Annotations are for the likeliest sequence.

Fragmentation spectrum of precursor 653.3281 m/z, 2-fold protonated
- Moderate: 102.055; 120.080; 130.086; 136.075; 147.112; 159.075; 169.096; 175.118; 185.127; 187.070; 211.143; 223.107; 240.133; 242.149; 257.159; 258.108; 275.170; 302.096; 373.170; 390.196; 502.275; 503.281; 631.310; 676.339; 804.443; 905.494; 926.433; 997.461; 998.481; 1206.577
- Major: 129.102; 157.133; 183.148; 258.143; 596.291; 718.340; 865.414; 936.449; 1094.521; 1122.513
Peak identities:
| m/z | ion |
|---|---|
| 147.112 | y1 +K |
| 275.170 | y2 +Q |
| 390.196 | y3 +D |
| 503.281 | y4 +I |
| 804.443 | y7 +STI |
| 905.494 | y8 +T |
| 1206.577 | y11 +N[Deamidated]GE |
| 129.102 | y1-H2O |
| 130.086 | y1-NH3 |
| 257.159 | y2-H2O |
| 258.143 | y2-NH3 |
| 373.170 | y3-NH3 |
| 102.055 | immonium E |
Rank 1: VN[Deamidated]GETSTIIDQK
Assignment confidence: confident
Modified residues: deamidation on N2 | Elemental formula: C54H92N14O23 | Theoretical neutral mass: 1304.6460 Da | Mass error: -3.3 ppm | Cleavages seen: 7 of 11 | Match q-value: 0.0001

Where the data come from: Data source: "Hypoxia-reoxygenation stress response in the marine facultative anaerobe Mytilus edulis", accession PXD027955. Species: Mytilus edulis. Conditions of this sample: material: digestive gland mitochondria; extract: phosphoprotein enrichment; treatment: normoxic control. Digestion protease: trypsin. The peptides were measured on Q Exactive.